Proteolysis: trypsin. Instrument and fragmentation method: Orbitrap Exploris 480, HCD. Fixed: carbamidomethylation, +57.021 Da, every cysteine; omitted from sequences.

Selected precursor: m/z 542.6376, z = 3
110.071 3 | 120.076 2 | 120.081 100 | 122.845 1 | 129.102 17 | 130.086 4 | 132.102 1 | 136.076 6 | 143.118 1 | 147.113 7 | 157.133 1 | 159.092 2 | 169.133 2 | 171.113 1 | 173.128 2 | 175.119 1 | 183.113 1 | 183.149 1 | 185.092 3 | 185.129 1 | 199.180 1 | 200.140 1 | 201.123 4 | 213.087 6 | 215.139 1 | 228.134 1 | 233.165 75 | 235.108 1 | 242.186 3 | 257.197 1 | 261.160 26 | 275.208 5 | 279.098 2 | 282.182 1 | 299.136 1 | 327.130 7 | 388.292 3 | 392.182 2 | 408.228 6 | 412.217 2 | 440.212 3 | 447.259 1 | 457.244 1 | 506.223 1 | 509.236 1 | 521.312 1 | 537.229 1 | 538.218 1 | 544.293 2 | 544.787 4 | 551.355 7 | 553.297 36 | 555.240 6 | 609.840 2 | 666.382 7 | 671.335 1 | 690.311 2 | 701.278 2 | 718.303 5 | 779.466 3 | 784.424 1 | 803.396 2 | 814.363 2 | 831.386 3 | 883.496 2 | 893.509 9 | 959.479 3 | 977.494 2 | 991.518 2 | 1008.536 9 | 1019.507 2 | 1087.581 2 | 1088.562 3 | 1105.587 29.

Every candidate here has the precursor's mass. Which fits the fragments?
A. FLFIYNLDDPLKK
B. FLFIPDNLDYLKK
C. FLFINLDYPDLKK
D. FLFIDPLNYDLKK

Answer: B, FLFIPDNLDYLKK. Matched ions (b and y): 9 for A, 15 for B, 9 for C and 12 for D.

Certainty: 99%
Peak assignments: y1 = 147.11 | y2 = 275.21 | y3 = 388.29 | y4 = 551.36 | y5 = 666.38 | y6 = 779.47 | y7 = 893.51 | y7²⁺ = 447.26 | y8 = 1008.54 | y9 = 1105.59 | y9²⁺ = 553.30 | y10²⁺ = 609.84 | b2 = 261.16 | b3 = 408.23 | b4 = 521.31 | y1-H2O = 129.10 | y1-NH3 = 130.09 | y2-H2O = 257.20 | y8-NH3 = 991.52 | y9-H2O = 1087.58 | y9-NH3 = 1088.56 | y9-H2O²⁺ = 544.29 | y9-NH3²⁺ = 544.79 | a2 = 233.17 | internal PD-CO = 185.09 | internal NL-CO = 200.14 | internal PD = 213.09 | internal NL = 228.13 | internal LK = 242.19 | internal DY = 279.10 | internal PDN = 327.13 | internal LDY = 392.18 | internal IPDN = 440.21 | internal NLDY = 506.22 | internal PDNLD = 555.24 | internal PDNLDY = 718.30 | F immonium = 120.08 | Y immonium = 136.08